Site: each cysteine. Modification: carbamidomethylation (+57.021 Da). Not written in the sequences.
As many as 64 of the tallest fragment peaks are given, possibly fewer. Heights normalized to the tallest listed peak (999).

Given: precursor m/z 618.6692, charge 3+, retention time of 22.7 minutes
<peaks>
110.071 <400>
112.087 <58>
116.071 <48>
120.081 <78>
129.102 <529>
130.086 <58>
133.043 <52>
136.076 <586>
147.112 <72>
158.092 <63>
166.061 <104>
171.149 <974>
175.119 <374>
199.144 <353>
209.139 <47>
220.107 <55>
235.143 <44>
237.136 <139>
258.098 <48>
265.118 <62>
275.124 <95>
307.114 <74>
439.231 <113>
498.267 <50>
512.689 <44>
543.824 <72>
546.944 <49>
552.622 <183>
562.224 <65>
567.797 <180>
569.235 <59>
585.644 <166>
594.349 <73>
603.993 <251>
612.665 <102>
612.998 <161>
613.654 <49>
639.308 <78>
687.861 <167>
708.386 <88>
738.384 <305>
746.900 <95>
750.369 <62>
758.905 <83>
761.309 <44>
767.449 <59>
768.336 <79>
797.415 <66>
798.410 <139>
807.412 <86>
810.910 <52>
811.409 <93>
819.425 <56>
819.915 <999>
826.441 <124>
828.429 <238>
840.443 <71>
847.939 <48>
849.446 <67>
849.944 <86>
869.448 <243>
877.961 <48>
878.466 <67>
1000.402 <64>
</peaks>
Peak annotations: y1 +R 175.119, y3 +TY 439.231, y5 +AE 639.308, y9 2+ 567.797, y12 2+ +TTR 746.900, y12 3+ 498.267, y13 2+ +Y 828.429, y13 3+ 552.622, y14 2+ +V 877.961, y14 3+ 585.644, b2 +VV 199.144, b9 2+ 543.824, b12 2+ +EAE 708.386, b13 2+ +T 758.905, b14 2+ +Y 840.443, y1-NH3 158.092, y11-NH3 2+ 687.861, y12-NH3 2+ 738.384, y13-H2O 2+ 819.425, y13-NH3 2+ 819.915, y14-NH3 2+ 869.448, a2 171.149, prec-H2O 3+ 612.665, YT internal 265.118, Imm-R-NH3 112.087, Imm-Y 136.076, prec-H2O 3+ 13C 612.998, y14 2+ 13C 878.466
Candidate sequences:
1) VVYTTRPLREAETYR - 99%
PTMs: none; Matched intensity: 63%; Cleavages seen: 9 of 14; Protein's organism: Homo sapiens

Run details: Source species: Homo sapiens. Conditions of this sample: material: urine; clinical group: healthy; extract: protein fraction (ultrafiltration retentate, digested); fraction: fraction 7-9; method: LC-MS/MS, Q Exactive. Fragmented using HCD.